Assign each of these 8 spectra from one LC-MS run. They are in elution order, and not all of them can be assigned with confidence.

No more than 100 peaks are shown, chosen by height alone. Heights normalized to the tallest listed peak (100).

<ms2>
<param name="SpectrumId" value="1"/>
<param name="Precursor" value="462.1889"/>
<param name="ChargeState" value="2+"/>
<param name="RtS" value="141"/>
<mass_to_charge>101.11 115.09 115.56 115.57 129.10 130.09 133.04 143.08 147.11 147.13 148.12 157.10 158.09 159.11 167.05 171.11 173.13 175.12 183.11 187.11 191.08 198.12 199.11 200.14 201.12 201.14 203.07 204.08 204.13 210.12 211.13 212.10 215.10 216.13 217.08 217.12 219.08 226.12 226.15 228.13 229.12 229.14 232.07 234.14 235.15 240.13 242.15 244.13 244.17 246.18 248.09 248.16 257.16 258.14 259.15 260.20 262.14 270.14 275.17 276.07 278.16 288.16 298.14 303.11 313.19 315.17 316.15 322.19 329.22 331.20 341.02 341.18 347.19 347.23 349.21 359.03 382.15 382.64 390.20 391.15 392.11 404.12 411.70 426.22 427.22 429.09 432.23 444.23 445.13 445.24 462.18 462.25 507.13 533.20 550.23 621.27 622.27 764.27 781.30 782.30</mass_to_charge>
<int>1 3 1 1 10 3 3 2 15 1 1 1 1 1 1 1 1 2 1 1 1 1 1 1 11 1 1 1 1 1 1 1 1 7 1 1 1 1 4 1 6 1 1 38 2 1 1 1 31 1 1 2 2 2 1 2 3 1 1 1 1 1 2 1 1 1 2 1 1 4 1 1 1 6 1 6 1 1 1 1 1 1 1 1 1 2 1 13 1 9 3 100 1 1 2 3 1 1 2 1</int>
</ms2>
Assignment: AAC[+57.0215]AC[+57.0215]DQK 99%
Precursor error: -0.5 ppm
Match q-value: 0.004
Organism: Homo sapiens
Marked peaks: y1 147.11; y1-H2O 129.10; y1-NH3 130.09; a2 115.09; imm(C(cam)) 133.04; y5 621.27; y6 781.30; y2-H2O 257.16; y2-NH3 258.14; y4 550.23; b2 143.08; y2 275.17; b3 303.11; y6++ 391.15; y6 isotope 782.30; y3 390.20; imm(K) 101.11; y2-NH3 isotope 259.15; y5 isotope 622.27; y1 isotope 148.12; y6-NH3 764.27; y6-H2O++ 382.15; y4-NH3 533.20; y6-NH3++ 382.64

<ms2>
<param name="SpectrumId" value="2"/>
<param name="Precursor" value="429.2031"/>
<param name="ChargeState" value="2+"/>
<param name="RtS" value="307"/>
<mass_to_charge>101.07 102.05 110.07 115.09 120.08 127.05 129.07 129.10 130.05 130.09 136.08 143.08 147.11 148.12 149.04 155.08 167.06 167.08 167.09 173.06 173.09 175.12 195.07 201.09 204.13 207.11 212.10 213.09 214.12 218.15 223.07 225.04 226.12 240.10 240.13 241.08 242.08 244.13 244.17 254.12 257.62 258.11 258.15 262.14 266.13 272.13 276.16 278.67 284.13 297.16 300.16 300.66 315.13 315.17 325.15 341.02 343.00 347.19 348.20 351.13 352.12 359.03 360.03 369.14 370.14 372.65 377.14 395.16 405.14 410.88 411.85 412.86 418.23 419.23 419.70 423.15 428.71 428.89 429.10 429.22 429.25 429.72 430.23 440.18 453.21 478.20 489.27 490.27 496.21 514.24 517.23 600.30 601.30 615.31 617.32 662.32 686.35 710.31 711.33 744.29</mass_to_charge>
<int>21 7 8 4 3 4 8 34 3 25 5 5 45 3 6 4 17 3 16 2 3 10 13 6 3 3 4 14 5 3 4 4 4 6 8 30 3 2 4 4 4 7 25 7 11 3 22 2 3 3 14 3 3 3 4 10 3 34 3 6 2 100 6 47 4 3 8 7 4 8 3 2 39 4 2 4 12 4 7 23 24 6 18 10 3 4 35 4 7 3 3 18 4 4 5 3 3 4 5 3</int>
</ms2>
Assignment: EE[-18.0106]QAAAEK 55%; alternatively E[-18.0106]EQAAAEK 35%
Same sequence; the site is what is uncertain.
Marked peaks, taking the likeliest candidate: b3 369.14; y1 147.11; y4 418.23; y5 489.27; y3 347.19; y1-H2O 129.10; b2 241.08; y1-NH3 130.09; y2-H2O 258.15; y2 276.16; imm(Q) 101.07; y6-NH3 600.30; y6-H2O++ 300.16; a2 213.09; b4 440.18; a1 102.05; AE internal 201.09; b3-H2O 351.13; E[-18.0106]Q internal 240.10; AA internal 143.08; y7-NH3 711.33; y6 617.32; AAA internal 214.12; b3 isotope 370.14; AAE-H2O internal 254.12; y5 isotope 490.27; b4-NH3 423.15; y4 isotope 419.23; y6-NH3 isotope 601.30; E[-18.0106]Q-CO internal 212.10; b2-H2O 223.07; AA-CO internal 115.09; AE-CO internal 173.09; y3 isotope 348.20; b2 isotope 242.08; AAE internal 272.13; y1 isotope 148.12; b3-NH3 352.12

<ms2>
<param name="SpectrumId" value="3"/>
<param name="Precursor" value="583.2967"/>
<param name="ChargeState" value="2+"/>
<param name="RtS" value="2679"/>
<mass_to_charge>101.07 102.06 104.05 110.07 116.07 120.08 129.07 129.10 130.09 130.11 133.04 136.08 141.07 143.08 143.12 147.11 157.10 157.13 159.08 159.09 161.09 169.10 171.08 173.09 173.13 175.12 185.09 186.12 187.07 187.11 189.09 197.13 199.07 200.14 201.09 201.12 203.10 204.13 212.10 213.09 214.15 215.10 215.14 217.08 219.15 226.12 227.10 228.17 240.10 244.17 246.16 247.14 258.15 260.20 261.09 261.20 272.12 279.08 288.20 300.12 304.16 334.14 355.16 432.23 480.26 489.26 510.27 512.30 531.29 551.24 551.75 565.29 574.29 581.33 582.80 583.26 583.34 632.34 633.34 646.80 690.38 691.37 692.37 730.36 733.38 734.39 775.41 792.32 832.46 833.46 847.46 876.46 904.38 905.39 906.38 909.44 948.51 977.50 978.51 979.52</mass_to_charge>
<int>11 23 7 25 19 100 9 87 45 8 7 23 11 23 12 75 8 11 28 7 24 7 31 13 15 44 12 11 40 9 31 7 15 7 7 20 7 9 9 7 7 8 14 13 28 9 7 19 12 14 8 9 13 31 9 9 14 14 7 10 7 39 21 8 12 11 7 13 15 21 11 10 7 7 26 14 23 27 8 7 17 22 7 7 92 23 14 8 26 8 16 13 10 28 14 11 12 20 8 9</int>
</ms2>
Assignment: GEFVTTVQQ[+0.9840]R 95%
Precursor error: +1.2 ppm
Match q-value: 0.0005
Organism: Homo sapiens
Marked peaks: imm(F) 120.08; y6 733.38; y1 175.12; b2 187.07; b3 334.14; a2 159.08; y5 632.34; y7 832.46; y6 isotope 734.39; imm(E) 102.06; y4 531.29; imm(Q) 101.07; y8 979.52; y3 432.23; y7 isotope 833.46; y5 isotope 633.34; prec-H2O++ 574.29; y2 304.16

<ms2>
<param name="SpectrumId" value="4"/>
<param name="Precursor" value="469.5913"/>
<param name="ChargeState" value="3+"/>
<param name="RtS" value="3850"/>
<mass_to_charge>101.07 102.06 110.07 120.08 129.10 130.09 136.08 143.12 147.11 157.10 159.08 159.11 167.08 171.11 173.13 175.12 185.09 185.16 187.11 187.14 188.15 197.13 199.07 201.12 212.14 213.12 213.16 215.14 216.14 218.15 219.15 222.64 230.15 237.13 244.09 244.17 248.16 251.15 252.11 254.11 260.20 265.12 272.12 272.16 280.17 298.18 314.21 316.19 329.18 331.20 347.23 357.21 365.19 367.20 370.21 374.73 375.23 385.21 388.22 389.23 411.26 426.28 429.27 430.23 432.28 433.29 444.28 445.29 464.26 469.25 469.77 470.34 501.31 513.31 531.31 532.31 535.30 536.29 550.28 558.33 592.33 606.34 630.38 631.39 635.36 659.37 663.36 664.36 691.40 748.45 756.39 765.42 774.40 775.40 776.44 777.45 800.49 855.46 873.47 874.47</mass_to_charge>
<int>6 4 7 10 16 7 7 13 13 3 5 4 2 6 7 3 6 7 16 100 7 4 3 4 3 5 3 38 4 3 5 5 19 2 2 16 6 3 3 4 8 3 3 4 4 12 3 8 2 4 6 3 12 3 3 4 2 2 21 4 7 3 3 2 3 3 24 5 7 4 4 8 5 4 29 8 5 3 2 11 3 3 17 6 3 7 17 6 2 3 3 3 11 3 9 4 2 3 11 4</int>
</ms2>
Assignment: TLTIVDTGIGM[+57.0215]TK 35%; alternatively TLTLVDTGIGM[+57.0215]TK 35%
The sequence fits with Ile and with Leu.
Marked peaks, taking the likeliest candidate: a2 187.14; b2 215.14; y2-H2O 230.15; y1-H2O 129.10; y1 147.11; b3-H2O 298.18; b3 316.19; a2 isotope 188.15; y1-NH3 130.09; b4-H2O 411.26; y2 248.16; TGI internal 272.16; b2-H2O 197.13; b2 isotope 216.14; TIV internal 314.21; b4 429.27; TGIG internal 329.18

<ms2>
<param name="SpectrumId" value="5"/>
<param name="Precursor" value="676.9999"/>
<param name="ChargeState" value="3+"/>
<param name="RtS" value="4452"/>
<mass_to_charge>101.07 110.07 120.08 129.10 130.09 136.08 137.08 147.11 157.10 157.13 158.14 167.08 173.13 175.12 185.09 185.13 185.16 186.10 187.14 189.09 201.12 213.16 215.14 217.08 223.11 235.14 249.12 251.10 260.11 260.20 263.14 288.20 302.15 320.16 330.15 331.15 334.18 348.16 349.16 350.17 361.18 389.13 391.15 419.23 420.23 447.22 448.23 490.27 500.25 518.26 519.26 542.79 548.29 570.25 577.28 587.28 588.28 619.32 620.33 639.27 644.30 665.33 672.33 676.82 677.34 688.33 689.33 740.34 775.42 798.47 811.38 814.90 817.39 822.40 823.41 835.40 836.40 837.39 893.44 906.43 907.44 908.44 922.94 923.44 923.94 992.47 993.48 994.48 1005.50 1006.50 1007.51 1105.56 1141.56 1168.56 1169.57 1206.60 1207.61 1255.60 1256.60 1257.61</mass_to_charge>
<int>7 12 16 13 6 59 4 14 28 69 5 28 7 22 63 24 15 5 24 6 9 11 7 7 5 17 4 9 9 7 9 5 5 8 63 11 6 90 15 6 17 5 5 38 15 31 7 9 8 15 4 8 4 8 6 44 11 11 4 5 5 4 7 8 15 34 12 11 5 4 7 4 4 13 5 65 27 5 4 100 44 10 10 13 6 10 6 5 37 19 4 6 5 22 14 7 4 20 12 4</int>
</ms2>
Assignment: ALSEGDIHTLGC[+57.0215]GVAQC[+57.0215]LK 99%
Precursor error: +0.5 ppm
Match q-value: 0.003
Organism: Homo sapiens
Peptide ends: one end was not made by the enzyme
Marked peaks: b9-H2O 906.43; a2 157.13; b9-H2O isotope 907.44; b2 185.13; y1 147.11; y1-H2O 129.10; y17++ isotope 923.44; imm(H) 110.07; y5 619.32; b9-H2O 2nd isotope 908.44; y9 992.47; y17++ 922.94; y12++ 672.33; y2 260.20; y11 1206.60; imm(Q) 101.07; y1-NH3 130.09; y17++ 2nd isotope 923.94; y10 1105.56; y9 isotope 993.48; a2 isotope 158.14; SEGD internal 389.13; y9 2nd isotope 994.48; y7 775.42; y11 isotope 1207.61; y5 isotope 620.33; y15++ 814.90; y4 548.29

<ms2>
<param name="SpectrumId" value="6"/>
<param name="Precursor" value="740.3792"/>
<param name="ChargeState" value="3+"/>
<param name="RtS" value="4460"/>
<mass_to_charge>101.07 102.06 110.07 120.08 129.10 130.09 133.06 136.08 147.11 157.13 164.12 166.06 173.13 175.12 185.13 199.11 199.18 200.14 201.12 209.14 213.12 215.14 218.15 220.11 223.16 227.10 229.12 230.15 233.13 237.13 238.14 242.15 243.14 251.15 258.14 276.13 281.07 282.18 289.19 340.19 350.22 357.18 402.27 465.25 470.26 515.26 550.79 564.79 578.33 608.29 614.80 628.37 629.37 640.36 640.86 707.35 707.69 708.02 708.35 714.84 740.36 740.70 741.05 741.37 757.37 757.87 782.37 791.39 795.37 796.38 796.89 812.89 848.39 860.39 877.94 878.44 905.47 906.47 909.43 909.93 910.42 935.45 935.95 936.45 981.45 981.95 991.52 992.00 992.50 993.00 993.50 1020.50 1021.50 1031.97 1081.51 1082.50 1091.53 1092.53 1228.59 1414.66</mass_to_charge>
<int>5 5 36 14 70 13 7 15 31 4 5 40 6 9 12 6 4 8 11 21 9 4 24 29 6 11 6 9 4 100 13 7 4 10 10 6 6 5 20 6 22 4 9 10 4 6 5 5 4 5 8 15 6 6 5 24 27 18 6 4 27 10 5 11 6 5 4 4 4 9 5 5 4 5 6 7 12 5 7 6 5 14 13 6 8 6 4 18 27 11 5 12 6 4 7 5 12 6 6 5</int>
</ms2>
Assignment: VHLDIQVGEHAN[+0.9840]NYPEIAAK 85%
Precursor error: +6.3 ppm
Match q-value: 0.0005
Marked peaks: b2 237.13; y1-H2O 129.10; imm(H) 110.07; y1 147.11; y19+++ isotope 707.69; b18-H2O++ 992.50; y19+++ 707.35; y2 218.15; b3 350.22; a2 209.14; y3 289.19; y18++ 992.00; y19+++ 2nd isotope 708.02; y6 628.37; imm(Y) 136.08; y17++ 935.45; y1-NH3 130.09; y17++ isotope 935.95; b2 isotope 238.14; y9 1020.50; y8 905.47; IA internal 185.13; y10 1091.53; b18-H2O++ isotope 993.00; PE internal 227.10; y2-NH3 201.12; b4 465.25; HL internal 251.15; y4 402.27; b14++ 796.38; y2-H2O 200.14; y11++ 614.80; b16++ 909.43; IQ internal 242.15; y16++ isotope 878.44; y14++ 757.37; PE-CO internal 199.11; y16++ 877.94; PEI internal 340.19; y17++ 2nd isotope 936.45; y6 isotope 629.37; HL-CO internal 223.16; y10 isotope 1092.53; y11 1228.59; y9 isotope 1021.50; LD internal 229.12; b16++ isotope 909.93; b14++ isotope 796.89; imm(Q) 101.07; b16++ 2nd isotope 910.42; imm(E) 102.06; y15-NH3++ 812.89; b10++ 564.79; b18-H2O++ 2nd isotope 993.50; y13 1414.66; y14++ isotope 757.87; y8 isotope 906.47; b5 578.33; IA-CO internal 157.13; DIQ internal 357.18; b13++ 714.84; b9 991.52; EI-CO internal 215.14; LDIQ internal 470.26; EI internal 243.14

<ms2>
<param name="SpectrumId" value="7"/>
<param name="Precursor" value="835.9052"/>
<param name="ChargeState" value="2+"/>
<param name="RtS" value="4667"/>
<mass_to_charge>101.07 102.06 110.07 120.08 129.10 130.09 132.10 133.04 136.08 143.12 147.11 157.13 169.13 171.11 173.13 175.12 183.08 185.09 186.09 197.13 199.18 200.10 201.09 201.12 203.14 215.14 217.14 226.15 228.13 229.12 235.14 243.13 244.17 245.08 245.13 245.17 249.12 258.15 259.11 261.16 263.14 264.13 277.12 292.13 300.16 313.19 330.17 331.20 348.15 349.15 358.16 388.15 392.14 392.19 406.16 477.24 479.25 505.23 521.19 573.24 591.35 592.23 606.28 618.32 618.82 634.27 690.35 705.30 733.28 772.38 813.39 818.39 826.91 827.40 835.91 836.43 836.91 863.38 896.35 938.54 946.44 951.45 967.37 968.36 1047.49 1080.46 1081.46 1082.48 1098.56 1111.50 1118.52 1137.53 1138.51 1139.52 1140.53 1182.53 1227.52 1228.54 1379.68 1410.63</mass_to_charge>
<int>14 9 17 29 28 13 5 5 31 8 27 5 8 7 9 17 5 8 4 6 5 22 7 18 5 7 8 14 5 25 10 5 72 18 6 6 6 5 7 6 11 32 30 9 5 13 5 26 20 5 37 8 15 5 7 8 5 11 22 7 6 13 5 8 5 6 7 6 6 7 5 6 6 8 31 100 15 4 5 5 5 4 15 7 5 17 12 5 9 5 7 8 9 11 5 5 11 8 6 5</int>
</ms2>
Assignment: [+57.0215]-AYGSHC[+57.0215]YALFLSPK 85%
Precursor error: +2.1 ppm
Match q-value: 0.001
Organism: Homo sapiens
Marked peaks: y2 244.17; a2 264.13; imm(Y) 136.08; prec++ 835.91; imm(F) 120.08; y1-H2O 129.10; y1 147.11; y3 331.20; b9 1080.46; imm(H) 110.07; b8 967.37; a1 101.07; y2-H2O 226.15; y1-NH3 130.09; y3-H2O 313.19; b9 isotope 1081.46; b10 1227.52; b2 292.13; y9 1098.56; prec-H2O++ isotope 827.40; y10++ 618.32; y12++ 690.35; b5 573.24; y2 isotope 245.17; y5 591.35; b6 733.28; y12 1379.68; prec-H2O++ 826.91; b3 349.15; y10++ isotope 618.82; y8 938.54; imm(C(cam)) 133.04

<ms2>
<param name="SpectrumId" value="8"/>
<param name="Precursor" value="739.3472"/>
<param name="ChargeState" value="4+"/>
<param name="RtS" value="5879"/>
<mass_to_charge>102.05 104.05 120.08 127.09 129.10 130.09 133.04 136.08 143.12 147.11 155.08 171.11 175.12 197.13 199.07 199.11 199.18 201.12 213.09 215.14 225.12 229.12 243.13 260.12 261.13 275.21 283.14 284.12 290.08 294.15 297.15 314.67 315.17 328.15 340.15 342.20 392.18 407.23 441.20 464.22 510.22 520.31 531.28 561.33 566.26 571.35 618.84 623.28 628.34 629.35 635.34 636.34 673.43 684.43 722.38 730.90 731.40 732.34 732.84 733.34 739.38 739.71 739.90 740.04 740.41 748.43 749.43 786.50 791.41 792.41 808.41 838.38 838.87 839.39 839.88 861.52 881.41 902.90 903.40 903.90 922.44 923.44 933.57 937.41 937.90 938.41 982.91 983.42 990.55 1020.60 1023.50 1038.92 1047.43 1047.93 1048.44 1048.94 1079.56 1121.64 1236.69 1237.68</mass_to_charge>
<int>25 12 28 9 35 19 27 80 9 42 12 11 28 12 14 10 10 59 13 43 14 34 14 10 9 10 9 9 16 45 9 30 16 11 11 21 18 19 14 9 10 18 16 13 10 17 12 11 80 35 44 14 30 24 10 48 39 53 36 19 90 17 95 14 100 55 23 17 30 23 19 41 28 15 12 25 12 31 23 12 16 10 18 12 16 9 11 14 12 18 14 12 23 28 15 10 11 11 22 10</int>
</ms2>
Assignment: GPEGPQGPP[+15.9949]GHQGPPGPDEC[+57.0215]EILDIIM[+15.9949]K 70%
Marked peaks: y6 748.43; b16++ 732.34; y2 294.15; y5 635.34; y1 147.11; b18++ 838.38; b16++ isotope 732.84; y1-H2O 129.10; b19++ 902.90; b21++ isotope 1047.93; imm(C(cam)) 133.04; imm(E) 102.05; y7 861.52; y6-CH4SO 684.43; b19++ isotope 903.40; y6 isotope 749.43; b21++ 1047.43; ILD internal 342.20; y3 407.23; y1-NH3 130.09; b16++ 2nd isotope 733.34; y4 520.31; y5-CH4SO 571.35; b21++ 2nd isotope 1048.44; y5 isotope 636.34; y8 990.55; imm(M) 104.05; b2 155.08; b19++ 2nd isotope 903.90; b21-NH3++ 1038.92; b7 623.28; b20++ 982.91; b21++ 3rd isotope 1048.94; b6 566.26; b3 284.12; a2 127.09; GPQ internal 283.14

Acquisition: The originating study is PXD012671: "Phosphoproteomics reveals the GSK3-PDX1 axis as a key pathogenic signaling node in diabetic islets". Species in the dataset: Homo sapiens and Mus musculus. SDC lysis, single-step reduction/alkylation, tryptic digestion (iST); phosphopeptides enriched with TiO2 (EasyPhos); single-run LC-MS/MS without prefractionation on Q Exactive. Sample details: material: pancreatic islets. Proteins were subjected to digestion with trypsin. Instrument: Q Exactive (fragmentation by HCD).